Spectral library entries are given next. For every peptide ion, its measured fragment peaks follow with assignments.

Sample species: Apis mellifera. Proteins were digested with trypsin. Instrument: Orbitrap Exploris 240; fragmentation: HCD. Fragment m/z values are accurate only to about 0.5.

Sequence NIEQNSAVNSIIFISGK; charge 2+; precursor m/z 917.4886
    <mz>141.2</mz><i>9</i>
    <mz>147.2</mz><i>14</i> = y1
    <mz>155.2</mz><i>15</i>
    <mz>159.1</mz><i>6</i>
    <mz>175.2</mz><i>6</i>
    <mz>183.2</mz><i>15</i>
    <mz>185.1</mz><i>5</i>
    <mz>186.2</mz><i>8</i> = y2-H2O
    <mz>187.2</mz><i>9</i> = y2-NH3
    <mz>197.1</mz><i>6</i>
    <mz>198.2</mz><i>6</i>
    <mz>200.2</mz><i>100</i> = a2
    <mz>201.2</mz><i>21</i>
    <mz>202.2</mz><i>8</i>
    <mz>204.2</mz><i>21</i> = y2
    <mz>211.2</mz><i>7</i> = b2-NH3
    <mz>215.3</mz><i>6</i>
    <mz>225.1</mz><i>6</i>
    <mz>226.1</mz><i>12</i>
    <mz>227.1</mz><i>6</i>
    <mz>228.2</mz><i>39</i> = b2
    <mz>229.1</mz><i>10</i>
    <mz>233.2</mz><i>12</i>
    <mz>240.1</mz><i>17</i>
    <mz>241.2</mz><i>5</i>
    <mz>243.2</mz><i>10</i>
    <mz>244.2</mz><i>5</i>
    <mz>254.2</mz><i>6</i>
    <mz>258.2</mz><i>13</i>
    <mz>261.2</mz><i>11</i>
    <mz>272.2</mz><i>6</i>
    <mz>273.2</mz><i>9</i> = y3-H2O
    <mz>291.3</mz><i>59</i> = y3
    <mz>292.2</mz><i>7</i>
    <mz>297.2</mz><i>6</i>
    <mz>298.2</mz><i>6</i>
    <mz>300.2</mz><i>5</i>
    <mz>301.2</mz><i>7</i>
    <mz>312.1</mz><i>8</i>
    <mz>313.2</mz><i>8</i>
    <mz>314.2</mz><i>5</i>
    <mz>315.2</mz><i>11</i>
    <mz>323.2</mz><i>8</i>
    <mz>330.3</mz><i>7</i>
    <mz>337.2</mz><i>5</i>
    <mz>339.1</mz><i>7</i> = b3-H2O
    <mz>340.2</mz><i>6</i>
    <mz>341.2</mz><i>5</i>
    <mz>345.2</mz><i>5</i>
    <mz>354.2</mz><i>16</i>
    <mz>355.1</mz><i>6</i>
    <mz>356.2</mz><i>6</i>
    <mz>357.2</mz><i>17</i> = b3
    <mz>371.1</mz><i>5</i>
    <mz>372.3</mz><i>11</i>
    <mz>374.2</mz><i>8</i>
    <mz>381.2</mz><i>6</i>
    <mz>382.2</mz><i>5</i>
    <mz>383.2</mz><i>7</i>
    <mz>384.1</mz><i>6</i>
    <mz>396.2</mz><i>5</i>
    <mz>397.2</mz><i>6</i>
    <mz>401.2</mz><i>6</i>
    <mz>404.3</mz><i>25</i> = y4
    <mz>405.2</mz><i>9</i> = y4 iso1
    <mz>413.1</mz><i>5</i>
    <mz>423.3</mz><i>13</i>
    <mz>424.2</mz><i>5</i>
    <mz>428.3</mz><i>10</i>
    <mz>429.3</mz><i>5</i>
    <mz>439.2</mz><i>5</i>
    <mz>441.1</mz><i>7</i>
    <mz>443.3</mz><i>10</i>
    <mz>451.3</mz><i>5</i>
    <mz>467.3</mz><i>12</i> = b4-H2O
    <mz>468.2</mz><i>6</i>
    <mz>469.2</mz><i>5</i>
    <mz>477.2</mz><i>5</i>
    <mz>483.3</mz><i>7</i>
    <mz>485.3</mz><i>9</i> = b4
    <mz>487.2</mz><i>5</i>
    <mz>495.3</mz><i>8</i>
    <mz>527.3</mz><i>6</i>
    <mz>531.2</mz><i>5</i>
    <mz>533.3</mz><i>5</i>
    <mz>551.3</mz><i>39</i> = y5
    <mz>552.3</mz><i>12</i> = y5 iso1
    <mz>556.3</mz><i>5</i>
    <mz>595.3</mz><i>5</i>
    <mz>598.4</mz><i>5</i>
    <mz>664.4</mz><i>20</i> = y6
    <mz>665.4</mz><i>10</i> = y6 iso1
    <mz>668.4</mz><i>5</i>
    <mz>778.4</mz><i>9</i>
    <mz>779.4</mz><i>6</i>
    <mz>864.6</mz><i>10</i> = y8
    <mz>978.6</mz><i>13</i> = y9
    <mz>979.9</mz><i>6</i>
    <mz>1077.7</mz><i>10</i> = y10
    <mz>1148.7</mz><i>5</i> = y11
Reliability: 99%

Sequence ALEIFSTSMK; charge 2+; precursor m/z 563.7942
    <mz>110.2</mz><i>16</i>
    <mz>120.2</mz><i>33</i> = immonium F
    <mz>121.2</mz><i>5</i>
    <mz>129.2</mz><i>21</i> = y1-H2O
    <mz>130.2</mz><i>11</i>
    <mz>136.2</mz><i>15</i>
    <mz>143.2</mz><i>5</i>
    <mz>147.2</mz><i>17</i> = y1
    <mz>155.2</mz><i>5</i>
    <mz>157.2</mz><i>100</i> = a2
    <mz>158.2</mz><i>22</i>
    <mz>159.2</mz><i>11</i>
    <mz>169.2</mz><i>6</i>
    <mz>171.2</mz><i>7</i>
    <mz>173.2</mz><i>11</i>
    <mz>175.2</mz><i>7</i>
    <mz>183.2</mz><i>6</i>
    <mz>185.3</mz><i>57</i> = b2
    <mz>186.2</mz><i>13</i>
    <mz>187.2</mz><i>7</i>
    <mz>189.2</mz><i>6</i>
    <mz>195.2</mz><i>5</i>
    <mz>197.2</mz><i>12</i>
    <mz>199.3</mz><i>18</i>
    <mz>200.2</mz><i>6</i>
    <mz>201.2</mz><i>11</i>
    <mz>207.2</mz><i>5</i>
    <mz>213.2</mz><i>5</i>
    <mz>215.2</mz><i>23</i>
    <mz>216.2</mz><i>7</i>
    <mz>217.2</mz><i>7</i>
    <mz>219.2</mz><i>5</i>
    <mz>225.2</mz><i>6</i>
    <mz>226.3</mz><i>5</i>
    <mz>227.3</mz><i>10</i>
    <mz>228.2</mz><i>5</i>
    <mz>229.2</mz><i>5</i>
    <mz>233.3</mz><i>6</i>
    <mz>235.2</mz><i>10</i>
    <mz>241.2</mz><i>4</i>
    <mz>243.2</mz><i>18</i>
    <mz>244.2</mz><i>6</i>
    <mz>249.2</mz><i>6</i>
    <mz>251.2</mz><i>4</i>
    <mz>253.2</mz><i>5</i>
    <mz>255.2</mz><i>5</i>
    <mz>258.1</mz><i>9</i>
    <mz>260.2</mz><i>7</i> = y2-H2O
    <mz>261.2</mz><i>9</i> = y2-NH3
    <mz>263.2</mz><i>5</i>
    <mz>272.2</mz><i>10</i>
    <mz>276.2</mz><i>4</i>
    <mz>278.2</mz><i>10</i> = y2
    <mz>279.2</mz><i>7</i>
    <mz>286.2</mz><i>8</i> = a3
    <mz>287.2</mz><i>4</i>
    <mz>296.2</mz><i>5</i> = b3-H2O
    <mz>300.3</mz><i>5</i>
    <mz>301.2</mz><i>4</i>
    <mz>314.2</mz><i>19</i> = b3
    <mz>315.3</mz><i>11</i>
    <mz>318.2</mz><i>6</i>
    <mz>319.2</mz><i>5</i>
    <mz>328.3</mz><i>5</i>
    <mz>342.3</mz><i>4</i>
    <mz>351.3</mz><i>6</i>
    <mz>355.2</mz><i>7</i>
    <mz>356.3</mz><i>4</i>
    <mz>365.3</mz><i>16</i> = y3
    <mz>366.2</mz><i>9</i>
    <mz>367.2</mz><i>7</i>
    <mz>372.2</mz><i>5</i>
    <mz>387.2</mz><i>5</i>
    <mz>399.3</mz><i>5</i>
    <mz>401.2</mz><i>5</i>
    <mz>405.2</mz><i>5</i>
    <mz>414.2</mz><i>4</i>
    <mz>423.3</mz><i>5</i>
    <mz>460.3</mz><i>4</i>
    <mz>466.3</mz><i>11</i> = y4
    <mz>467.3</mz><i>8</i>
    <mz>468.3</mz><i>6</i>
    <mz>501.3</mz><i>5</i>
    <mz>514.4</mz><i>6</i>
    <mz>519.3</mz><i>6</i>
    <mz>536.3</mz><i>5</i> = y5-NH3
    <mz>547.3</mz><i>5</i>
    <mz>553.3</mz><i>18</i> = y5
    <mz>554.4</mz><i>15</i>
    <mz>555.3</mz><i>7</i>
    <mz>627.5</mz><i>6</i>
    <mz>700.4</mz><i>18</i> = y6
    <mz>701.4</mz><i>32</i>
    <mz>702.3</mz><i>12</i>
    <mz>813.5</mz><i>6</i> = y7
    <mz>814.5</mz><i>17</i>
    <mz>815.5</mz><i>8</i>
    <mz>925.5</mz><i>6</i> = y8-NH3
    <mz>943.6</mz><i>17</i>
    <mz>944.5</mz><i>9</i>
Reliability: 99%